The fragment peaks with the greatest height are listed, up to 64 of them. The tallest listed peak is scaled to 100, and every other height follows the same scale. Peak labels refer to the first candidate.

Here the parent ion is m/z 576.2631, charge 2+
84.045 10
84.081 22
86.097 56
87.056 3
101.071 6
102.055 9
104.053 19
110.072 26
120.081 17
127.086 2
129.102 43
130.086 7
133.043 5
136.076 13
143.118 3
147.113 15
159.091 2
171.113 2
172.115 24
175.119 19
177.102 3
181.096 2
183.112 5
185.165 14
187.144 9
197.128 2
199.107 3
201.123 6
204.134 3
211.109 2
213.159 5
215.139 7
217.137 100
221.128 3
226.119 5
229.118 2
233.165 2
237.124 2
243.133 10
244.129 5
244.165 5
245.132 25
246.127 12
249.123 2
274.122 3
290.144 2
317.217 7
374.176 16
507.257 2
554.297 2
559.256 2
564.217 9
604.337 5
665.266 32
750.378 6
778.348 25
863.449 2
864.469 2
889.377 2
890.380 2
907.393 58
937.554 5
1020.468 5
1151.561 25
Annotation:
- 175.12: y1
- 290.14: y2
- 564.22: y4
- 665.27: y5
- 778.35: y6
- 907.39: y7
- 1020.47: y8
- 245.13: b2
- 374.18: b3
- 889.38: y7-H2O
- 217.14: a2
- 187.14: int(IT-CO)
- 197.13: int(IT-H2O)
- 215.14: int(IT)
- 243.13: int(IE)
- 84.05: imm. E-H2O
- 86.10: imm. L/I
- 87.06: imm. N
- 102.06: imm. E
- 104.05: imm. M
- 133.04: imm. C(cam)
- 890.38: y7-H2O isotope
Peptide call: MIEITC(+57.02)NDR
How sure: very high, 99%
Modifications: carbamidomethylation on C6
Precursor mass error: +0.5 ppm
Bonds covered: 7 of 8
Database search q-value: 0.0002
From protein: Ubiquitin-like protein 5 (NEMVEDRAFT_v1g245843, A7SKC2)
Protein's organism: Nematostella vectensis
Observed mass: 1150.512 Da
Residues whose order the peaks leave open: C6-N7

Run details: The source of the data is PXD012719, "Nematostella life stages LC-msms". In terms of species, the sample is from Nematostella vectensis. The peptides result from digestion with trypsin. Spectra were acquired on Q Exactive. Processing: isotope clusters collapsed and converted to charge 1; other peaks left as measured.